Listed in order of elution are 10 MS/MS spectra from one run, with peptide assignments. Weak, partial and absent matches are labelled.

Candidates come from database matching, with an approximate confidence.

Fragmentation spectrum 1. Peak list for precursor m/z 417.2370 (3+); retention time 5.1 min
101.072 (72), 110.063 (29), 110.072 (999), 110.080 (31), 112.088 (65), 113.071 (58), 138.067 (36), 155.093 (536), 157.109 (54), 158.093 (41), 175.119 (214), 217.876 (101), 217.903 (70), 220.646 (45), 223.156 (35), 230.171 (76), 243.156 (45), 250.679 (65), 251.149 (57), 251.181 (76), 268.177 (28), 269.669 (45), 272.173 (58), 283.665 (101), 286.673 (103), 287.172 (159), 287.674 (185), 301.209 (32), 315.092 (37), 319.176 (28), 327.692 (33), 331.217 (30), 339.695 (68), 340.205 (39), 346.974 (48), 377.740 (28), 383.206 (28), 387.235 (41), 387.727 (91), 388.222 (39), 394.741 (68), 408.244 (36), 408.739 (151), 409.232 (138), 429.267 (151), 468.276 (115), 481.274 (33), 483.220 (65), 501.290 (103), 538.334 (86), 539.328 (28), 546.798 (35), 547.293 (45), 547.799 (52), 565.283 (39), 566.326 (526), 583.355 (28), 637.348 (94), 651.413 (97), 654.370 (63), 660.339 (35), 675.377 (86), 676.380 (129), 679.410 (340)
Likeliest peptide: (tmt)-THQPERPR
Probability correct: 0.50
Runners-up: something unlisted (prob. 0.50)
Peak identities:
y1: 175.119
y2: 272.173
y5: 654.370
y5++: 327.692
b1: 331.217
b2: 468.276
y1-H2O: 157.109
y1-NH3: 158.093
y5-NH3: 637.348
y5-NH3++: 319.176
y6-NH3++: 383.206
b4-H2O: 675.377
Imm-Q: 101.072
Imm-H: 110.072
Imm-R-NH3: 112.088
whole tag: 230.171

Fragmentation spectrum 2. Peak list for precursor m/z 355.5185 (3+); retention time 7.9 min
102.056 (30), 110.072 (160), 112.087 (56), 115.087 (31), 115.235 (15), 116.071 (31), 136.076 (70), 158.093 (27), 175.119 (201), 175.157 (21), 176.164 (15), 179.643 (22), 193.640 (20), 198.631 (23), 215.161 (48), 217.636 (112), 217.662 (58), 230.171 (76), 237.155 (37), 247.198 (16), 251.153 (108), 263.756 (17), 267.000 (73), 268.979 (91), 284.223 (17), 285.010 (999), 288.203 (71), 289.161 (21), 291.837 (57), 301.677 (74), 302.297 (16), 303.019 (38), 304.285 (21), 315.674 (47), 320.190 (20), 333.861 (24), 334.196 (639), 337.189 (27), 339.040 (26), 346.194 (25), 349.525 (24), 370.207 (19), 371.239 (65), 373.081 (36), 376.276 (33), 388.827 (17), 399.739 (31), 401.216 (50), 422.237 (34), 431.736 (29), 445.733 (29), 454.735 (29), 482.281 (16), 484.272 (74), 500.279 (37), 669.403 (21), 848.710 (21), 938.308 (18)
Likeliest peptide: unknown

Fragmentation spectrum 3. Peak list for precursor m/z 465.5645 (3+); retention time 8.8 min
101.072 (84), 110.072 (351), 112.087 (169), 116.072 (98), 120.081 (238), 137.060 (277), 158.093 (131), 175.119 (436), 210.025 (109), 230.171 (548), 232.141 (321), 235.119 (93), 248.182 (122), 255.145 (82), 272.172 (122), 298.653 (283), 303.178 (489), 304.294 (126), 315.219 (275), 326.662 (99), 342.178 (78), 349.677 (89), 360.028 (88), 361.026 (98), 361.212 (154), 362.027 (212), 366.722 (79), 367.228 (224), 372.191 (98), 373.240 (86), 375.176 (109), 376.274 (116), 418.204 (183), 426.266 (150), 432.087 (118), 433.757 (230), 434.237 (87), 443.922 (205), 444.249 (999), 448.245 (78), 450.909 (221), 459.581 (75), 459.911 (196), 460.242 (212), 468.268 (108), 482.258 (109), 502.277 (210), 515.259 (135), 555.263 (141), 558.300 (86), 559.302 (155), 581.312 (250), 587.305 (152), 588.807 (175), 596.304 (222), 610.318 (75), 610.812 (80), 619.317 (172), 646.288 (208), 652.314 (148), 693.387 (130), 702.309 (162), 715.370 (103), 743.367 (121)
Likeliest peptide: no confident match

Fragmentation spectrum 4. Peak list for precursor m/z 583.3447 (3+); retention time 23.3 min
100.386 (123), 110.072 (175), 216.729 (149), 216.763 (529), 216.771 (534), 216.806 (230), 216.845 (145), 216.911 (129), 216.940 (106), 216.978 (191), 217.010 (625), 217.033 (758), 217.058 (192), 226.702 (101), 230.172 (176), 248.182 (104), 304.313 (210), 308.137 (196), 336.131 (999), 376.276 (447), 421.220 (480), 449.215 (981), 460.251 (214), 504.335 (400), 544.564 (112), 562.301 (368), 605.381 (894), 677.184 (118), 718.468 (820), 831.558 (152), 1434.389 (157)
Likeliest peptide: no peptide assigned

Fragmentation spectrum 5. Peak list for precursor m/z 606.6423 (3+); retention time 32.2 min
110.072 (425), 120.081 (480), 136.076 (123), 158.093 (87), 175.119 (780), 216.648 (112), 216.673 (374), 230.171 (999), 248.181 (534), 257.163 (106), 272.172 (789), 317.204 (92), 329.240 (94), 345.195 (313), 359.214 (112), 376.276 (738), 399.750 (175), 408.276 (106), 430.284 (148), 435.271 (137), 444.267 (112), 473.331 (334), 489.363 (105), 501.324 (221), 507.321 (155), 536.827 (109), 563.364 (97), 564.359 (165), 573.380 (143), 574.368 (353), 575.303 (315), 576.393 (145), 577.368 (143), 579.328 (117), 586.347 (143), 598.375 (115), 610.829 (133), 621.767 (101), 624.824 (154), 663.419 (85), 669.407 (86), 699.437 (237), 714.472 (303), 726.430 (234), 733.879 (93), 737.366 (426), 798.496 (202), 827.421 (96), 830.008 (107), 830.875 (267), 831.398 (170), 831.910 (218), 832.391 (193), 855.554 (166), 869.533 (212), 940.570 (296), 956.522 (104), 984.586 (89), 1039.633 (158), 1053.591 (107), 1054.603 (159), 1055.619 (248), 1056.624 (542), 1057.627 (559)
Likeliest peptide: unknown

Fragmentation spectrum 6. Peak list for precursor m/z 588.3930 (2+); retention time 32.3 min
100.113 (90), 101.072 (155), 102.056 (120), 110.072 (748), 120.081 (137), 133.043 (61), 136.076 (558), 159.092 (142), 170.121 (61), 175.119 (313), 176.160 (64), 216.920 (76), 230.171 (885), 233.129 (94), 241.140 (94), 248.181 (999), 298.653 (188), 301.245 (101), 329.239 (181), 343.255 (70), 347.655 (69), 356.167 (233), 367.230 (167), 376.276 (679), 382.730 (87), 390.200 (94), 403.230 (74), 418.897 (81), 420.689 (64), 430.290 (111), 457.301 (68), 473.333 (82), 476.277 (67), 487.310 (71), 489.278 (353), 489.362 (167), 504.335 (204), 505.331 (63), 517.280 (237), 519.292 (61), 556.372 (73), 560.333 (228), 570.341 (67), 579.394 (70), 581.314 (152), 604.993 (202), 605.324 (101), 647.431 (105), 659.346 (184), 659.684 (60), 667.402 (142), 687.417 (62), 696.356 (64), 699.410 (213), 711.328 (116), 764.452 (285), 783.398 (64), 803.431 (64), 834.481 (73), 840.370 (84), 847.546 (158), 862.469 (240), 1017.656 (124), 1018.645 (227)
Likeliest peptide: (tmt)-VTVGTIK(tmt)
Probability correct: 0.60
Runners-up: something unlisted (prob. 0.40)
Peak identities:
y1: 376.276
y2: 489.362
y4: 647.431
y6: 847.546
b1: 329.239
b2: 430.290
b5: 687.417
a1: 301.245
precursor-H2O++: 579.394
whole tag: 230.171

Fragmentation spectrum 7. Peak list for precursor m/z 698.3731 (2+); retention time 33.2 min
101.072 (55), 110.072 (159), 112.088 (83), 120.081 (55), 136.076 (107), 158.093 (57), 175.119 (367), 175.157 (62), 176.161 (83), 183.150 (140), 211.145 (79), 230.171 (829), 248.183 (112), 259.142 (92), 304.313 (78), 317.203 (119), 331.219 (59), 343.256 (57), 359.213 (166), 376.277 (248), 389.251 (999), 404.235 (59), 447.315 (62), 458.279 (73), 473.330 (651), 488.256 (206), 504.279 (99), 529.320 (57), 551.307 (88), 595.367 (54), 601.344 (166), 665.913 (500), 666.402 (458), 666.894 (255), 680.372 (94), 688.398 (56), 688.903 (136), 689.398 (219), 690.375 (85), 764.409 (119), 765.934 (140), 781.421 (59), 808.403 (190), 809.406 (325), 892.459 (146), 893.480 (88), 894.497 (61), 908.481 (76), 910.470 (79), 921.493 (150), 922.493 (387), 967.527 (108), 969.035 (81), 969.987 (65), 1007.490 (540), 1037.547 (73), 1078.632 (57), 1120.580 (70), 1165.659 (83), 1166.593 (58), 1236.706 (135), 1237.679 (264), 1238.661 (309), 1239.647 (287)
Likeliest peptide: no confident match

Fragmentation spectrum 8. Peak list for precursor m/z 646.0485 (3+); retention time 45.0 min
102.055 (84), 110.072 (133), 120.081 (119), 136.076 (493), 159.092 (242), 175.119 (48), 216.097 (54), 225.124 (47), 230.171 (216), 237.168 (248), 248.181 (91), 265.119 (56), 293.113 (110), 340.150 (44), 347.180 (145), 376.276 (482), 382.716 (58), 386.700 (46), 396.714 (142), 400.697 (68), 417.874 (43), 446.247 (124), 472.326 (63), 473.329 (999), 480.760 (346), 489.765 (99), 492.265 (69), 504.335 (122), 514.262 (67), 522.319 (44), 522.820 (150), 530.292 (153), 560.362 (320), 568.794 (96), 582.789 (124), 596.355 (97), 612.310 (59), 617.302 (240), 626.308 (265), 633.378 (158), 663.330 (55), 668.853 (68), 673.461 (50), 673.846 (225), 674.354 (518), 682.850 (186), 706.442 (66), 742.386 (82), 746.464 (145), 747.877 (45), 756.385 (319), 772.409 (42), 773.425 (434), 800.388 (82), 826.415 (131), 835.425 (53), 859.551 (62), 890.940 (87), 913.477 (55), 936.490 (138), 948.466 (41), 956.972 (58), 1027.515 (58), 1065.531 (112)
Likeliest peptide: unassigned

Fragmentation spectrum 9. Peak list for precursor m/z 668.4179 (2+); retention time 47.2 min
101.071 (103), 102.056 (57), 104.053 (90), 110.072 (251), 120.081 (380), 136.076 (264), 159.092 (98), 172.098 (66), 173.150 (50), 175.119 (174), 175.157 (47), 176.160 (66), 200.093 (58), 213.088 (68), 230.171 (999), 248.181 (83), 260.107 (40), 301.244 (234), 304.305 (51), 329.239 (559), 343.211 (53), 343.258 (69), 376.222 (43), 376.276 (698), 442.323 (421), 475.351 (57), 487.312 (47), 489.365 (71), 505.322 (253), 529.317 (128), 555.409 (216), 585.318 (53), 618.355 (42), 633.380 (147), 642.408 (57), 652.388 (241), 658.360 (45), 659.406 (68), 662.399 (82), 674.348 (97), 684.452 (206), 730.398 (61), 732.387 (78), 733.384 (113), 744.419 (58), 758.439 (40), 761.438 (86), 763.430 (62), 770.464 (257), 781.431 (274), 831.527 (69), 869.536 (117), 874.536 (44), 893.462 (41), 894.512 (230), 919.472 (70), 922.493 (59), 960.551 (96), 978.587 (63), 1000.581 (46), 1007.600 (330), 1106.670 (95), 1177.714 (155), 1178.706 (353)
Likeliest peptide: (tmt)-VLIEFEK(tmt)
Probability correct: 0.90
Elemental formula: C58[13C]8H108N10[15N]2O16
Intensity explained: 56%
Order not fixed by the main ion series: none
Peak identities:
y1: 376.276
y2: 505.322
y3: 652.388
y4: 781.431
y5: 894.512
y6: 1007.600
b1: 329.239
b2: 442.323
b3: 555.409
b4: 684.452
b5: 831.527
b6: 960.551
y2-H2O: 487.312
y4-H2O: 763.430
a1: 301.244
precursor-H2O++: 659.406
Imm-E: 102.056
Imm-F: 120.081
whole tag: 230.171

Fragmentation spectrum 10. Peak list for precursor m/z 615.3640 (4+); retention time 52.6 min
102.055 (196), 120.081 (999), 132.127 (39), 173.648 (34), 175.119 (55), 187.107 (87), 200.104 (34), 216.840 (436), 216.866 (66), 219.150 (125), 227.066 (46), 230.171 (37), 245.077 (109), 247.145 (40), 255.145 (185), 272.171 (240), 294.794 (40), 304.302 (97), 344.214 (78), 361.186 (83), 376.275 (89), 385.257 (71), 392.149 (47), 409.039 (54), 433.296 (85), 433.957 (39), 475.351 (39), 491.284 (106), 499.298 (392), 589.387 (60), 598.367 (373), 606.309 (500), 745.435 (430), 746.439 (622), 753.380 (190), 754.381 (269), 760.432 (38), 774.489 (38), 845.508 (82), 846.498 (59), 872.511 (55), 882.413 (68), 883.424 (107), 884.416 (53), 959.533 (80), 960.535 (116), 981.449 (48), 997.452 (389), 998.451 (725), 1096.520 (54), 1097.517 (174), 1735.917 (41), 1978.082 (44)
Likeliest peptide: no reliable match
Seems to contain ions of: (tmt)-NFDFEDVFVNIPR/3 at m/z 614.32, with y1 175.119, y2 272.171, y3 385.257, b2 491.284, y4 499.298, y5 598.367, b3 606.309, y6 745.435, b4 753.380, y8 959.533, b6 997.452, b7 1096.520

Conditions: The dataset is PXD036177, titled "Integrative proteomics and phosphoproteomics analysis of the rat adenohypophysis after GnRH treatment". Taxonomy: Rattus norvegicus. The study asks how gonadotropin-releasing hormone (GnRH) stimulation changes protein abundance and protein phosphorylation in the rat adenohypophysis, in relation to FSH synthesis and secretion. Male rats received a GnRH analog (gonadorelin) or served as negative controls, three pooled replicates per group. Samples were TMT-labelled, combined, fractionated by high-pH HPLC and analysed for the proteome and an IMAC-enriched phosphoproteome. Experimental condition: material: adenohypophysis; multiplexed conditions: negative control and GnRH (gonadorelin) treated. Enzymatic digestion was performed using trypsin. Mass spectrometer: Q Exactive HF. Fragmentation method: HCD.